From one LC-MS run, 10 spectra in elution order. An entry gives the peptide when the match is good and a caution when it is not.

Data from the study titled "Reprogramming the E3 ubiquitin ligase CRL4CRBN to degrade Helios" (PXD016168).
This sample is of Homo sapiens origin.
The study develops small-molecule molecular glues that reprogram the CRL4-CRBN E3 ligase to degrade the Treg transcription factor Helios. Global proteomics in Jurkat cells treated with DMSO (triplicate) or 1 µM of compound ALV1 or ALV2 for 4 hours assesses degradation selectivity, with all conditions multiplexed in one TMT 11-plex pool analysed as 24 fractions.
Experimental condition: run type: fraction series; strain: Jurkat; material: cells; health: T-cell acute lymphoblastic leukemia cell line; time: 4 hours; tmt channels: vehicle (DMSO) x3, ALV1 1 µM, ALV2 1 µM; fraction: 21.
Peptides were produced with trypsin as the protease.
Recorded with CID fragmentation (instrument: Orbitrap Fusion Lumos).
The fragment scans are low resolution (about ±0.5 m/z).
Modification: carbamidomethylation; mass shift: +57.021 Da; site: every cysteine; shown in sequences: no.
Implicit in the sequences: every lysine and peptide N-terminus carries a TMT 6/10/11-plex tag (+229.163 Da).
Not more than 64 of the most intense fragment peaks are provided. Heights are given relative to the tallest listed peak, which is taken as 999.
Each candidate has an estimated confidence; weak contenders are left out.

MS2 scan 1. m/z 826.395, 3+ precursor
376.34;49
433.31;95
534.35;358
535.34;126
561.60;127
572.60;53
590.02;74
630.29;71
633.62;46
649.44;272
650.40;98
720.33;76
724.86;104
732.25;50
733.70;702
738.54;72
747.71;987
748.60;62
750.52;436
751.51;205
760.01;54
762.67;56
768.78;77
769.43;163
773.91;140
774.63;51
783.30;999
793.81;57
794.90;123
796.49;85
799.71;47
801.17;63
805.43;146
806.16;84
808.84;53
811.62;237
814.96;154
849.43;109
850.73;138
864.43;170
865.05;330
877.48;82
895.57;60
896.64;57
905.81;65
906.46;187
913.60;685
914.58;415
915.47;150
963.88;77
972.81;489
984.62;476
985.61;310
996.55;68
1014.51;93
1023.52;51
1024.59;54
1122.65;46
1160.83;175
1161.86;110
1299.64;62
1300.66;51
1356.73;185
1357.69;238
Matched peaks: 783.30 -> b(13)^2; 747.71 -> b(12)^2; 913.60 -> y(6); 972.81 -> b(16)^2; 984.62 -> y(7); 750.52 -> y(5); 914.58 -> y(6) isotope; 534.35 -> y(3); 985.61 -> y(7) isotope; 649.44 -> y(4); 751.51 -> y(5) isotope; 1356.73 -> b(11); 864.43 -> b(14)^2; 814.96 -> y(13)^2; 773.91 -> b(13)-H2O^2; 561.60 -> y(8)^2; 535.34 -> y(3) isotope; 849.43 -> b(6); 433.31 -> y(2); 806.16 -> y(13)-H2O^2; 720.33 -> b(5); 590.02 -> y(9)^2; 738.54 -> b(12)-H2O^2; 996.55 -> b(7); 1299.64 -> b(10); 895.57 -> y(6)-H2O; 1300.66 -> b(10) isotope; 376.34 -> y(1); 633.62 -> y(10)^2
Sequence: SCSGVEFS(fo)TSGHAYTDTGK
Posterior probability: 0.40
Lower-ranked matches: SCSGVEFST(fo)SGHAYTDTGK 0.25; SCSGVEFSTS(fo)GHAYTDTGK 0.15; anything else 0.20
Positional isomers that this scan does not fully resolve.

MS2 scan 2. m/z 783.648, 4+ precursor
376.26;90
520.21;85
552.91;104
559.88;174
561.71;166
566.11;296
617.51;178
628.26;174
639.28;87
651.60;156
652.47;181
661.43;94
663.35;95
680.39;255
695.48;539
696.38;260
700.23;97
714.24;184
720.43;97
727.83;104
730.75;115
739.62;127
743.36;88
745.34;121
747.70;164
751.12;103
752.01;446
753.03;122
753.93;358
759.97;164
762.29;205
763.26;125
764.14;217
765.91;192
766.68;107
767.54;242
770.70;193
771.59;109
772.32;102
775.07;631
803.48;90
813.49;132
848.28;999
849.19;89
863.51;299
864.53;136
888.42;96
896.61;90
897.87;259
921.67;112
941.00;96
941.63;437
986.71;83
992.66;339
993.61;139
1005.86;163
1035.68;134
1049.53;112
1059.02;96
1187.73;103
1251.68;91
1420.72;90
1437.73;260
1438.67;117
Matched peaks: 848.28 -> y(15)^2; 695.48 -> y(6); 992.66 -> y(9); 696.38 -> y(6) isotope; 1437.73 -> b(12); 897.87 -> y(16)^2; 680.39 -> b(4); 767.54 -> b(5); 652.47 -> a(4); 1005.86 -> y(18)^2; 993.61 -> y(9) isotope; 1035.68 -> b(8); 1438.67 -> b(12) isotope; 941.00 -> y(17)^2; 1251.68 -> b(10); 1420.72 -> b(12)-NH3 or b(25)-H2O^2
Sequence: SESFSN(-nh3)GNSESVHPALQRPAEPQVPVR
Posterior probability: 0.40
Lower-ranked matches: SESFSNGN(-nh3)SESVHPALQRPAEPQVPVR 0.30; anything else 0.30
Positional isomers that this scan does not fully resolve.

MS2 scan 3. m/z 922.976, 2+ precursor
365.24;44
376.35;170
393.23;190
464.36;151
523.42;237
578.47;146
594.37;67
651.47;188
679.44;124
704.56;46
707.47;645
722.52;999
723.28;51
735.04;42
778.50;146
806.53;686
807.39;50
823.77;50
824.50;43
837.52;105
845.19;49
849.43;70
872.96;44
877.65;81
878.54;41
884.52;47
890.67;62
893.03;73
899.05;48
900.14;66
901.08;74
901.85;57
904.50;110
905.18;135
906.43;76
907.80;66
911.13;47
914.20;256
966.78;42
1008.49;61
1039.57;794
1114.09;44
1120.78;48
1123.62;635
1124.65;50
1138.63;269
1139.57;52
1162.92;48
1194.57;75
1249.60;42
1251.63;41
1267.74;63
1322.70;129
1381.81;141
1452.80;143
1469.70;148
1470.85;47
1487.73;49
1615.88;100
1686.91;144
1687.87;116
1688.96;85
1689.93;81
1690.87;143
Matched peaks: 722.52 -> y(5); 1039.57 -> y(8); 806.53 -> b(5); 707.47 -> b(4); 1123.62 -> b(8); 1138.63 -> y(9); 914.20 -> p-H2O^2; 523.42 -> y(2); 393.23 -> b(1); 651.47 -> y(4); 376.35 -> y(1); 464.36 -> b(2); 1469.70 -> b(12); 778.50 -> a(5); 578.47 -> b(3); 1452.80 -> y(12); 1381.81 -> y(11); 1322.70 -> b(11); 679.44 -> a(4); 904.50 -> b(6)-NH3; 837.52 -> y(6); 1194.57 -> b(9); 594.37 -> y(3); 1267.74 -> y(10); 1008.49 -> b(7); 1139.57 -> y(9) isotope; 1124.65 -> b(8) isotope; 807.39 -> b(5) isotope; 1120.78 -> y(9)-H2O; 1470.85 -> b(12) isotope; 704.56 -> y(5)-H2O; 365.24 -> a(1); 1251.63 -> b(10)
Sequence: YANEVN(deam)SDAGAFK
Posterior probability: 0.98

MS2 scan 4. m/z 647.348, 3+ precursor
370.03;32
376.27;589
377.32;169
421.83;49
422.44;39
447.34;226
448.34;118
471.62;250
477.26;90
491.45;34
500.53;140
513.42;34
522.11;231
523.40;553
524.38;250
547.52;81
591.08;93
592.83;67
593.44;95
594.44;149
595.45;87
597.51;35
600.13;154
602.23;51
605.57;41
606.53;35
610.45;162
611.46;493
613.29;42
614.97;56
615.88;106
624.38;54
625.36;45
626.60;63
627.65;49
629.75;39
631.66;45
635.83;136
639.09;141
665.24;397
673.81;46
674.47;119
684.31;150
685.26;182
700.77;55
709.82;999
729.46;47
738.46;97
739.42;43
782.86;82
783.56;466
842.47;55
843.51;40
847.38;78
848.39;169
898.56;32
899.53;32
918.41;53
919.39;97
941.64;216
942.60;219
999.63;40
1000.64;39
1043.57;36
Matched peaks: 709.82 -> b(12)^2; 376.27 -> y(1); 523.40 -> y(2); 471.62 -> b(7)^2; 524.38 -> y(2) isotope; 522.11 -> b(8)^2; 941.64 -> b(7); 377.32 -> y(1) isotope; 594.44 -> y(3); 500.53 -> y(7)^2; 738.46 -> y(5); 782.86 -> b(13)^2 or y(13)-H2O^2; 592.83 -> b(9)-H2O^2; 842.47 -> b(6); 729.46 -> b(5); 739.42 -> y(5) isotope; 999.63 -> y(7); 898.56 -> y(6)
Sequence: QGQGQ(deam)LVTCSGAFK
Posterior probability: 0.60
Lower-ranked matches: Q(deam)GQGQLVTCSGAFK 0.20; QGQ(deam)GQLVTCSGAFK 0.15
Positional isomers that this scan does not fully resolve.

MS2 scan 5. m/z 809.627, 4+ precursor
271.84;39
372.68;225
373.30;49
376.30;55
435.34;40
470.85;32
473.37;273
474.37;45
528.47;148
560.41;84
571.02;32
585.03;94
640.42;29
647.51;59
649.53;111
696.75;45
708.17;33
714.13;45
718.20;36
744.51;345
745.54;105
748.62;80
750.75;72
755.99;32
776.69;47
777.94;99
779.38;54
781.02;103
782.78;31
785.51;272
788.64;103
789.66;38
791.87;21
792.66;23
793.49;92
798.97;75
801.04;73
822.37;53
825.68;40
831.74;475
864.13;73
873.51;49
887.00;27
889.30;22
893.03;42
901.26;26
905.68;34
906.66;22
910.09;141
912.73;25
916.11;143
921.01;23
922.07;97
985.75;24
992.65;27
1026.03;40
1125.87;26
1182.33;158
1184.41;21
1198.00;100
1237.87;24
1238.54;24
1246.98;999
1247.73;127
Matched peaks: 1246.98 -> b(19)^2; 831.74 -> b(19)^3; 744.51 -> y(5); 473.37 -> y(2); 785.51 -> p-H3PO4^4; 372.68 -> y(5)^2; 1182.33 -> b(18)^2; 528.47 -> b(8)^2; 649.53 -> b(10)^2; 745.54 -> y(5) isotope; 788.64 -> b(18)^3 or b(12)-H2O^2; 1198.00 -> b(19)-H3PO4^2; 922.07 -> b(22)^3; 585.03 -> b(9)^2; 560.41 -> y(3); 748.62 -> b(12)-H3PO4^2 or y(11)^2; 647.51 -> y(4); 376.30 -> y(1); 873.51 -> y(6); 474.37 -> y(2) isotope; 435.34 -> b(6)^2; 905.68 -> y(13)^2; 470.85 -> b(7)^2; 992.65 -> b(15)^2; 985.75 -> y(15)-H3PO4^2; 921.01 -> y(14)-H3PO4^2
Sequence: TAHNSEADLEES(ph)FNEHELEPSSPK
Posterior probability: 0.85
Lower-ranked matches: anything else 0.15

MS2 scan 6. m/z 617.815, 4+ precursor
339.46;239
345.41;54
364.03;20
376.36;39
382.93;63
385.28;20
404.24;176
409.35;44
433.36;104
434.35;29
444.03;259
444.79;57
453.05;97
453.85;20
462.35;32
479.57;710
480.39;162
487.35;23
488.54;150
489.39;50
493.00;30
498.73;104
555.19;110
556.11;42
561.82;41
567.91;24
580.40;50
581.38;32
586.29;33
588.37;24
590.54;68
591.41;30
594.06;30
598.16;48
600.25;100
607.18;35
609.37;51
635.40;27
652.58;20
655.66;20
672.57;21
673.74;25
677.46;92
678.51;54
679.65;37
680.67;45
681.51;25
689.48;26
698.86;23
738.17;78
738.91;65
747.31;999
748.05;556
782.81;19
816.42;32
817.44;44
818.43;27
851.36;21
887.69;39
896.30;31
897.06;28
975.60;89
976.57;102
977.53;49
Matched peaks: 747.31 -> y(12)^2; 339.46 -> y(4)^2; 488.54 -> b(8)^2; 555.19 -> y(8)^2; 433.36 -> y(2); 600.25 -> b(4)-H2O; 453.05 -> b(7)^2; 677.46 -> y(4); 975.60 -> b(8); 817.44 -> b(6); 376.36 -> y(1); 434.35 -> y(2) isotope; 818.43 -> b(6) isotope; 689.48 -> b(5); 487.35 -> b(3)
Sequence: VASMAQSAPSEAPSCSPFGK picked at isotope +1
Posterior probability: 0.99

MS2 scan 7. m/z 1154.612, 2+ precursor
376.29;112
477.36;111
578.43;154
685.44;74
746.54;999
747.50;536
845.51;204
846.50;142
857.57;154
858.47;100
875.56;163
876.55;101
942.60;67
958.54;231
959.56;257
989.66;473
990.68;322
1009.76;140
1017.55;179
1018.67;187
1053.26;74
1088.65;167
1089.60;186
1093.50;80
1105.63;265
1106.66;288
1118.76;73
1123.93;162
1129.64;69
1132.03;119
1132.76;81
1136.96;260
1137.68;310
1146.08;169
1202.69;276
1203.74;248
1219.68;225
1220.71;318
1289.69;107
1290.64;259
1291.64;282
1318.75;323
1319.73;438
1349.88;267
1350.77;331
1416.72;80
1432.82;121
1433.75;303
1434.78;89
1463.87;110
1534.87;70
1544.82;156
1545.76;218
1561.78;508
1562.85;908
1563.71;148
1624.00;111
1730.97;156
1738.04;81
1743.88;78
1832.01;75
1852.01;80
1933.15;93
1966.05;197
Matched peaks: 746.54 -> y(5); 1562.85 -> b(11); 747.50 -> y(5) isotope; 1350.77 -> y(10); 1318.75 -> b(9); 1433.75 -> b(10); 1202.69 -> b(8)-NH3; 1105.63 -> b(7); 1203.74 -> y(9); 958.54 -> b(6); 1219.68 -> b(8); 1545.76 -> b(11)-NH3; 845.51 -> b(5); 1966.05 -> y(15); 1089.60 -> y(8); 1088.65 -> b(7)-NH3; 875.56 -> y(6); 1544.82 -> b(11)-H2O; 1730.97 -> b(13); 578.43 -> y(3); 857.57 -> y(6)-H2O; 1563.71 -> b(11) isotope; 846.50 -> b(5) isotope; 376.29 -> y(1); 477.36 -> y(2); 1624.00 -> y(12); 1463.87 -> y(11); 876.55 -> y(6) isotope; 858.47 -> y(6)-H2O isotope; 1933.15 -> b(15); 1434.78 -> b(10) isotope; 1738.04 -> y(13); 1416.72 -> b(10)-NH3; 1852.01 -> y(14); 1832.01 -> b(14); 685.44 -> b(4); 1534.87 -> a(11)
Sequence: INNNCIFNVN(deam)EPATTK
Posterior probability: 0.50
Lower-ranked matches: INNNCIFN(deam)VNEPATTK 0.40

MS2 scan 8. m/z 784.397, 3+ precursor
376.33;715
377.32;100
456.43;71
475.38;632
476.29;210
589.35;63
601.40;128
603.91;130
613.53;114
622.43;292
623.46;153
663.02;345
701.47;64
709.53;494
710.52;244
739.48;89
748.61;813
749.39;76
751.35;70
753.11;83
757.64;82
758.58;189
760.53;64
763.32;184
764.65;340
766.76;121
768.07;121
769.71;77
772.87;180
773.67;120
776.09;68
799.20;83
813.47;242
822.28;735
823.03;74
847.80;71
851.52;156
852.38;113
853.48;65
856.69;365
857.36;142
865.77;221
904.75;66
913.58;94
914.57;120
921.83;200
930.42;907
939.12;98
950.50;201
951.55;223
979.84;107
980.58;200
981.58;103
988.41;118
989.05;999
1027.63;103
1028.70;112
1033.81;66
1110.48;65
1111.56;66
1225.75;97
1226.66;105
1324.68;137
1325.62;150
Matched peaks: 748.61 -> b(12)^2; 822.28 -> b(13)^2; 376.33 -> y(1); 475.38 -> y(2); 709.53 -> y(4); 856.69 -> y(5); 663.02 -> b(10)^2; 622.43 -> y(3); 710.52 -> y(4) isotope; 865.77 -> b(14)^2; 476.29 -> y(2) isotope; 950.50 -> b(7); 851.52 -> b(6); 623.46 -> y(3) isotope; 1324.68 -> b(10); 601.40 -> b(4); 988.41 -> b(16)^2; 613.53 -> b(9)^2; 1027.63 -> y(7); 377.32 -> y(1) isotope; 939.12 -> b(15)^2; 913.58 -> y(6); 739.48 -> b(12)-H2O^2; 751.35 -> y(11)^2; 1110.48 -> b(8); 701.47 -> y(10)^2
Sequence: AN(deam)GQSYVCDVNGFSFVK
Posterior probability: 0.85
Lower-ranked matches: ANGQ(deam)SYVCDVNGFSFVK 0.05
Positional isomers that this scan does not fully resolve.

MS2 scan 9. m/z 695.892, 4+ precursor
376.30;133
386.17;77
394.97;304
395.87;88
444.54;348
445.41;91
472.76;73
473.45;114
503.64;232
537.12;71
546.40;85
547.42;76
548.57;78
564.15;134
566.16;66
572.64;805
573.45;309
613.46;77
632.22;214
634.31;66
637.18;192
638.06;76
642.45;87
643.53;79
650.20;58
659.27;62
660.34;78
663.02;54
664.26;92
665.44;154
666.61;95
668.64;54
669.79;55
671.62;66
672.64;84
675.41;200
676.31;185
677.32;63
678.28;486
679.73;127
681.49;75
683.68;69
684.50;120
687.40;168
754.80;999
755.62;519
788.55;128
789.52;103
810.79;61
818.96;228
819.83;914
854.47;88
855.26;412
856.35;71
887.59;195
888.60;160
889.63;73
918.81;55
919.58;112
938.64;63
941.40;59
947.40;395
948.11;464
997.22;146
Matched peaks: 754.80 -> y(12)^2; 947.40 -> y(16)^2; 394.97 -> b(5)^2; 503.64 -> y(12)^3; 818.96 -> y(13)^2; 675.41 -> b(4); 887.59 -> b(6); 376.30 -> y(1); 788.55 -> b(5); 854.47 -> y(14)^2; 548.57 -> y(8)^2; 918.81 -> y(15)^2
Sequence: GIM(ox)QLVGQAEPESVLLVHGEAK picked at isotope +1
Posterior probability: 0.90

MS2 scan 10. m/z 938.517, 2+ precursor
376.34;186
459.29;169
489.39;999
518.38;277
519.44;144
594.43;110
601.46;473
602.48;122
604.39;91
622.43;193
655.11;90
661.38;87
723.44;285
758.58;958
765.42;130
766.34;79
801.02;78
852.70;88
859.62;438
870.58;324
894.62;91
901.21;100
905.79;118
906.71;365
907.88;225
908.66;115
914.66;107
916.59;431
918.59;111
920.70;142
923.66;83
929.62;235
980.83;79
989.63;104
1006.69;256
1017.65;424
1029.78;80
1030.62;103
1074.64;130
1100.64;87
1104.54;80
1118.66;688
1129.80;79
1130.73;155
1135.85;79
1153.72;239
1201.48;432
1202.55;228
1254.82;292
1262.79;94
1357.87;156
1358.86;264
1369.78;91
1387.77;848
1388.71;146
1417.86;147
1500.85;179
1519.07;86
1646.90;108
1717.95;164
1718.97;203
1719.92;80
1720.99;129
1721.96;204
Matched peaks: 489.39 -> y(2); 758.58 -> y(5); 1387.77 -> b(11); 1118.66 -> b(8); 859.62 -> y(6); 1017.65 -> b(7); 870.58 -> b(6); 1254.82 -> y(9); 723.44 -> b(5); 1006.69 -> y(7); 1153.72 -> y(8); 929.62 -> p-H2O^2; 622.43 -> b(4); 376.34 -> y(1); 1500.85 -> b(12); 459.29 -> b(3); 1417.86 -> y(10); 1388.71 -> b(11) isotope; 594.43 -> a(4); 989.63 -> y(7)-NH3 or a(7); 1369.78 -> b(11)-H2O; 604.39 -> b(4)-H2O or y(3); 661.38 -> y(4); 1100.64 -> b(8)-H2O; 1135.85 -> y(8)-H2O
Sequence: GTAYTFFTPGN(deam)LK
Posterior probability: 0.99